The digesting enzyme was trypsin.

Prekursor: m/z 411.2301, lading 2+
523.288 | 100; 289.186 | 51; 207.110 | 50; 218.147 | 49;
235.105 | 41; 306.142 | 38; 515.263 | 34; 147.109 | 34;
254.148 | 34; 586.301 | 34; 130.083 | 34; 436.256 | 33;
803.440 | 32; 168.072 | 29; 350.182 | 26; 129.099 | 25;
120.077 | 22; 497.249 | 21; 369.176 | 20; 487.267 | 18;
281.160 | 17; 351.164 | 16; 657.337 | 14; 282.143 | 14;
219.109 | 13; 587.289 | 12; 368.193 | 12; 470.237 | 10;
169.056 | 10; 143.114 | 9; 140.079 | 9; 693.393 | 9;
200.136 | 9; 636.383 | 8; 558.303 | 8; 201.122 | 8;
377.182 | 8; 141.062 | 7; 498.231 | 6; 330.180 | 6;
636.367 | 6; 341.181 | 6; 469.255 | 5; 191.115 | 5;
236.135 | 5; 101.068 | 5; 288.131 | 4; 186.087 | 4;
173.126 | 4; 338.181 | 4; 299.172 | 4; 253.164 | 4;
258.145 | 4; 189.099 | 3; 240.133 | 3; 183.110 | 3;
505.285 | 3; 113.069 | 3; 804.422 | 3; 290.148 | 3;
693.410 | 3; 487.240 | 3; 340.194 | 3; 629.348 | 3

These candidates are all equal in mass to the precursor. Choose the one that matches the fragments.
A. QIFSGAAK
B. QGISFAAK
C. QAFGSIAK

B fits best.

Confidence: almost certain
Marked peaks:
186.087	b2
201.122	y2-NH3
218.147	y2
235.105	internal-SF
240.133	internal-GIS-H2O
258.145	internal-GIS
281.160	b3-H2O
282.143	b3-NH3
289.186	y3
290.148	internal-FAA
299.172	b3
306.142	internal-SFA
368.193	b4-H2O
369.176	b4-NH3
377.182	internal-SFAA
436.256	y4
505.285	y5-H2O
515.263	b5-H2O
523.288	y5
586.301	b6-H2O
587.289	b6-NH3
636.367	y6
657.337	b7-H2O
693.393	y7